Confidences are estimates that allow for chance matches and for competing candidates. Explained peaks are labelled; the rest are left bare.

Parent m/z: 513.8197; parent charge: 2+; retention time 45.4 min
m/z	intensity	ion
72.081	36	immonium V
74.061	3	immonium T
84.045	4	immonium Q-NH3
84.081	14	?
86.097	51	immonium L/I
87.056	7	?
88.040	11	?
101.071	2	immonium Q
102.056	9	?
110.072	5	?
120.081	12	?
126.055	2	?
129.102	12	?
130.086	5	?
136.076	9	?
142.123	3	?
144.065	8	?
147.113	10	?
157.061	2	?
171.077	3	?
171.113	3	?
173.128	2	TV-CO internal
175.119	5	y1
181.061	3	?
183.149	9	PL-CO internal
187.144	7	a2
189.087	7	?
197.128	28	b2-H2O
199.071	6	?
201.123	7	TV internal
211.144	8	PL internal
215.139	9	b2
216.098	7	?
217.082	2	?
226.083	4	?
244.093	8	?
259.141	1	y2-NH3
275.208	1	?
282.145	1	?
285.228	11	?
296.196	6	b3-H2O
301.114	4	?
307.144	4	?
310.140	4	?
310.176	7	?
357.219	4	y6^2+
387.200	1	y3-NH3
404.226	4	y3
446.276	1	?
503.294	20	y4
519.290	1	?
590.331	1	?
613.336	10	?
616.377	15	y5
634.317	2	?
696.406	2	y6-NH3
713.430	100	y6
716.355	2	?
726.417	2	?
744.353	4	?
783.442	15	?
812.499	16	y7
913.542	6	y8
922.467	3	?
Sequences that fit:
  ITVPLVQTR (0.99)
Modified residues: none | Chemical formula: C46H83N13O13 | Calculated monoisotopic mass: 1025.6233 Da | Error: +1.5 ppm | Neutral mass: 1025.625 Da

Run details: Sample source (organism): Schistosoma mansoni. Adult worms perfused from mice at 45 days, fixed in RNAlater, microdissected; sonicated, RapiGest denaturation, reduction/alkylation, trypsin digestion; nano-LC-MS/MS DDA on Q Exactive HF, Orbitrap Fusion (CID/HCD) or Q Exactive (geLC). Sample details: material: esophageal fragment; time: adult, 45 days after mouse infection. The digestion used trypsin.